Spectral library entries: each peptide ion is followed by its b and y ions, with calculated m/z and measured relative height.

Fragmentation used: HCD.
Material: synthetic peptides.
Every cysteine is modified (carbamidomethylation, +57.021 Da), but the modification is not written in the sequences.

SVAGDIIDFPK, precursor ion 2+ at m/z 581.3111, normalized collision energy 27
147.113   200 [y1],
187.108   4799 [b2],
244.166   900 [y2],
258.145   900 [b3],
391.234   800 [y3],
430.193   200 [b5],
488.261   300 [y9^2],
506.261   700 [y4],
543.277   200 [b6],
619.345   1400 [y5],
847.456   800 [y7],
904.477   3000 [y8],
975.515   9999 [y9]

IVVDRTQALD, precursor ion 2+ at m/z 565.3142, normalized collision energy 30
134.045   600 [y1],
213.160   4799 [b2],
247.129   1600 [y2],
312.228   500 [b3],
318.166   200 [y3],
406.735   600 [b7^2],
442.253   1100 [b8^2],
583.356   200 [b5],
684.404   200 [b6],
703.373   300 [y6],
812.462   1100 [b7],
818.400   1700 [y7],
883.500   4799 [b8],
917.469   9999 [y8],
996.584   300 [b9],
1016.537   1300 [y9]

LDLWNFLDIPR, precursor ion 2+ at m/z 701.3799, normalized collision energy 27
175.119   700 [y1],
229.118   2600 [b2],
272.172   5600 [y2],
342.202   1999 [b3],
385.256   2300 [y3],
500.283   3899 [y4],
528.282   1400 [b4],
587.324   500 [y9^2],
613.367   3601 [y5],
642.325   600 [b5],
760.435   5097 [y6],
789.393   500 [b6],
874.478   9999 [y7],
1017.504   600 [b8],
1060.557   5800 [y8],
1173.641   1300 [y9],
1288.668   1100 [y10]

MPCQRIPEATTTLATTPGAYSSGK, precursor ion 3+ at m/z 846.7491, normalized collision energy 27
147.113   300 [y1],
291.166   200 [y3],
378.198   800 [y4],
383.690   900 [y8^2],
506.739   500 [b8^2],
541.262   500 [y5],
542.257   1200 [b9^2],
592.781   800 [b10^2],
612.299   500 [y6],
627.322   200 [y13^2],
643.305   600 [b11^2],
669.320   800 [y7],
673.291   500 [b5],
677.846   300 [y14^2],
693.829   1100 [b12^2],
728.370   200 [y15^2],
750.371   900 [b13^2],
766.373   9999 [y8],
785.889   1000 [b14^2],
786.375   2199 [b6],
828.410   400 [y17^2],
836.413   200 [b15^2],
867.421   2500 [y9],
968.468   5000 [y10],
1012.470   400 [b8],
1039.505   5200 [y11],
1075.558   200 [y21^2],
1083.507   700 [b9],
1152.589   1600 [y12],
1155.573   200 [y22^2],
1184.555   500 [b10],
1204.100   200 [y23^2],
1253.637   500 [y13],
1285.603   300 [b11],
1354.685   400 [y14],
1386.650   800 [b12],
1499.734   200 [b13],
1570.772   300 [b14]

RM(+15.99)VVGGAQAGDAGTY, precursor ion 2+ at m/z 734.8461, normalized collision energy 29
182.081   7597 [y1],
283.129   7699 [y2],
304.144   700 [b2],
340.150   2099 [y3],
344.184   3501 [b7^2],
403.212   2500 [b3],
408.213   6601 [b8^2],
411.187   800 [y4],
443.732   6401 [b9^2],
472.243   2099 [b10^2],
502.281   7900 [b4],
526.214   200 [y5],
529.756   9198 [b11^2],
559.302   2099 [b5],
565.275   1999 [b12^2],
583.236   1200 [y6],
593.785   1999 [b13^2],
616.324   2600 [b6],
644.309   2900 [b14^2],
654.273   1300 [y7],
687.361   6298 [b7],
782.332   500 [y8],
815.419   9999 [b8],
886.456   6401 [b9],
943.478   2600 [b10],
967.412   400 [y11],
1058.505   8100 [b11],
1129.542   6401 [b12],
1186.563   4299 [b13],
1287.611   400 [b14]

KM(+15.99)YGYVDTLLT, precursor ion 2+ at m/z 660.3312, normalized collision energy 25
120.066   500 [y1],
233.150   2600 [y2],
276.138   100 [b2],
437.194   200 [b7^2],
439.201   100 [b3],
487.718   2800 [b8^2],
544.260   1500 [b9^2],
600.802   1000 [b10^2],
659.286   700 [b5],
758.354   900 [b6],
873.381   800 [b7],
974.429   3899 [b8],
1087.513   9999 [b9],
1200.597   800 [b10]

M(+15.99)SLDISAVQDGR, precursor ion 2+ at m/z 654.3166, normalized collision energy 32
175.119   400 [y1],
232.140   2700 [y2],
235.075   3501 [b2],
347.167   700 [y3],
348.159   2600 [b3],
463.186   3401 [b4],
475.226   1600 [y4],
574.294   1700 [y5],
576.270   300 [b5],
645.331   2800 [y6],
732.363   9999 [y7],
845.448   4199 [y8],
960.474   7001 [y9],
961.466   1400 [b9],
1073.559   2300 [y10],
1160.591   1100 [y11]